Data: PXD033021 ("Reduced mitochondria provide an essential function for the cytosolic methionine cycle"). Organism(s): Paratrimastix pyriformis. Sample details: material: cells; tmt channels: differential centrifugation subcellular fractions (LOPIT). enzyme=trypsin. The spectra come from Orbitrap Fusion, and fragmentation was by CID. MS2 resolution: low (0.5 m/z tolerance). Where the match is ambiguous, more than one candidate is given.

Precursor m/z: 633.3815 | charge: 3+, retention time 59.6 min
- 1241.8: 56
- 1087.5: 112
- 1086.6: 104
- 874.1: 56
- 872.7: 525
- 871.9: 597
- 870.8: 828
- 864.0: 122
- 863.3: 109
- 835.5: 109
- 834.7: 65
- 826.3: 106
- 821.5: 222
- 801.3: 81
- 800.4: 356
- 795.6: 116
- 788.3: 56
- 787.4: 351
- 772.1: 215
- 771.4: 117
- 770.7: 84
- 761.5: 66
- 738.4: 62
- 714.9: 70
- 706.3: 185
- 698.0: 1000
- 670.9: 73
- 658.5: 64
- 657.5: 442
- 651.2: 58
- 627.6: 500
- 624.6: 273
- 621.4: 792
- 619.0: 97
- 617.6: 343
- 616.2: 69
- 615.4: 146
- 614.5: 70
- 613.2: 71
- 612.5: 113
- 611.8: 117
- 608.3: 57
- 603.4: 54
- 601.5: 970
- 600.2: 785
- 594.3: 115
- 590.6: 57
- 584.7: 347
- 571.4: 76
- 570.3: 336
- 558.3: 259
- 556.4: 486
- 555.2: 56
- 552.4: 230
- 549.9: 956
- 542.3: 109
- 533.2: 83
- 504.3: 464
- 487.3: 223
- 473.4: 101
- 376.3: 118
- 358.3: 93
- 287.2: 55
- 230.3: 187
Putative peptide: [TMT6plex]-QEAVPK[TMT6plex]PADK[TMT6plex]Q
Reliability: 0.99
Runners-up: -
Theoretical neutral mass: 1897.1241 Da; Share of listed intensity explained: 37%; Cleavages seen: 7 of 10; From protein: 60S ribosomal protein L17 (PAPYR_9560, A0ABQ8UDM6); Protein positions: 160-170; Organism: Paratrimastix pyriformis; Measured neutral mass: 1897.123 Da; Residues the ladder does not order: P5-K6, P7-D9
Peak assignments: 358.3 (b1), 487.3 (b2), 504.3 (y2), 556.4 (b6++), 558.3 (b3), 584.7 (b10+++), 612.5 (y7-H2O++), 621.4 (y7++), 627.6 (prec-H2O+++), 657.5 (b4), 658.5 (b4 M+1), 670.9 (y8++), 698.0 (b9++), 706.3 (y9++), 771.4 (y10++), 787.4 (y5), 788.3 (y5 M+1), 1241.8 (y7)